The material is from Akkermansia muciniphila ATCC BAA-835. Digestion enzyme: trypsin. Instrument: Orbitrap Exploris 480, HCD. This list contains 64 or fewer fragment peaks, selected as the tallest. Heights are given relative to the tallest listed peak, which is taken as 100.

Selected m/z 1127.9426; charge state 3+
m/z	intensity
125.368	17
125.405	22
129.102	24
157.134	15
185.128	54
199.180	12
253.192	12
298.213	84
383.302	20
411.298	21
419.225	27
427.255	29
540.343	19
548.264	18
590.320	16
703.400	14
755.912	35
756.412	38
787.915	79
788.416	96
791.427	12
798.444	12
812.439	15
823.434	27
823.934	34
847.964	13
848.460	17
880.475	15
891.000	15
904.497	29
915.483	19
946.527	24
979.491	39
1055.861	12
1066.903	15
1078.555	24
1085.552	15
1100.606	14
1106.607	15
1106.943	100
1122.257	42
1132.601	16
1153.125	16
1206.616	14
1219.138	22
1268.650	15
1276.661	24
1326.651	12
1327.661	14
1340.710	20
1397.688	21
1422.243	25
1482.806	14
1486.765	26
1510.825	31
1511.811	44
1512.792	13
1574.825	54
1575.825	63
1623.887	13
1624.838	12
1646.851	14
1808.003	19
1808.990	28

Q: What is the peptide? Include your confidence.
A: IALIEYKDGEKSYILAPTGLQVGM[Oxidation]KVESGQK [0.99]

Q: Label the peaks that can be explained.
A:
y(1)-H2O	129.102
a(2)	157.134
b(2)	185.128
b(3)	298.213
a(4)	383.302
b(4)	411.298
y(4)	419.225
internal-ALIE	427.255
b(5)	540.343
y(5)	548.264
b(6)	703.400
y(15)-CH4SO++	755.912
y(15)-CH4SO++ iso1	756.412
y(15)++	787.915
y(15)++ iso1	788.416
b(14)++	812.439
y(16)++	823.434
y(16)++ iso1	823.934
b(16)++	904.497
b(8)	946.527
y(9)	979.491
y(10)	1078.555
p-CH4SO+++	1106.607
p-NH3+++	1122.257
b(10)	1132.601
y(11)	1206.616
y(15)-CH4SO	1510.825
y(15)	1574.825
y(15) iso1	1575.825
b(16)	1808.003

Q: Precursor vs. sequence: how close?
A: We calculate m/z 1127.9373, so the error is +4.7 ppm.

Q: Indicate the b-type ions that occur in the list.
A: b2, b3, b4, b5, b6, b8, b10, b14 and b16.

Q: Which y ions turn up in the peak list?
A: y4, y5, y9, y10, y11, y15 and y16.